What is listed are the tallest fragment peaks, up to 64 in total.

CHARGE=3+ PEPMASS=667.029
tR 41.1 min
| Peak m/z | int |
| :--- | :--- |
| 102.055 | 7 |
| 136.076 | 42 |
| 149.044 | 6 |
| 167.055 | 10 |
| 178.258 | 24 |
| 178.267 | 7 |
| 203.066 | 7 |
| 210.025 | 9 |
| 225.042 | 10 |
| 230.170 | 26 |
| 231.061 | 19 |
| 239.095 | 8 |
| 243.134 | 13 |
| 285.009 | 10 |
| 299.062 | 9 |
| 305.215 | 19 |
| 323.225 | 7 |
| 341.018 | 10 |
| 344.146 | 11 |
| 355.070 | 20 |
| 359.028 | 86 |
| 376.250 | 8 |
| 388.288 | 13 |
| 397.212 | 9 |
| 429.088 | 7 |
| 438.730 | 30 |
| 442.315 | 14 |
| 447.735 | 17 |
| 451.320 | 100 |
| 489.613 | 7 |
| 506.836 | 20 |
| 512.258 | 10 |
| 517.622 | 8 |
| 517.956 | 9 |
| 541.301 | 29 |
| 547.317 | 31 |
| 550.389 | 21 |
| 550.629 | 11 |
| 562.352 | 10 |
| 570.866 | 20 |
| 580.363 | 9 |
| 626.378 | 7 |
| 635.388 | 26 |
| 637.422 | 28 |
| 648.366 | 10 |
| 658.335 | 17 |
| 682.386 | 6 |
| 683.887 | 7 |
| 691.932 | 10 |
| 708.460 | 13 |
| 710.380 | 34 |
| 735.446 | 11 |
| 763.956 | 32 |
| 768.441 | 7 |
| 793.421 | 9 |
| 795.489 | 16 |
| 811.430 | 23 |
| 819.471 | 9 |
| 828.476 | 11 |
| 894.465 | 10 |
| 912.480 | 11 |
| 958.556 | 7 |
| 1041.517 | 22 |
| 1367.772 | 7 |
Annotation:
451.320 → y1
136.076 → imm(Y)
710.380 → b4
547.317 → b3
637.422 → y3
811.430 → b5
1041.517 → b7
550.389 → y2
305.215 → tag ion
795.489 → y5
708.460 → y4
912.480 → b6
894.465 → b6-H2O
793.421 → b5-H2O
376.250 → b1
102.055 → imm(E)
958.556 → y6
682.386 → a4
Rank 1: (+304.21)-ANGYTTEYSASVK(+304.21) - very high, 99%
Modified residues: a TMTpro tag on the N-terminus and a TMTpro tag on K13 | Theoretical neutral mass: 1998.0555 Da | Intensity explained: 38% | Order not shown by the fragments: N2-G3

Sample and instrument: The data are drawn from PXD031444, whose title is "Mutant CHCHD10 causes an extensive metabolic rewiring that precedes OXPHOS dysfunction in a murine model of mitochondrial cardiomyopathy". Organism: Mus musculus. The sample: material: heart. Digested with trypsin. For these measurements the instrument was Orbitrap Fusion Lumos and fragmentation was done by HCD.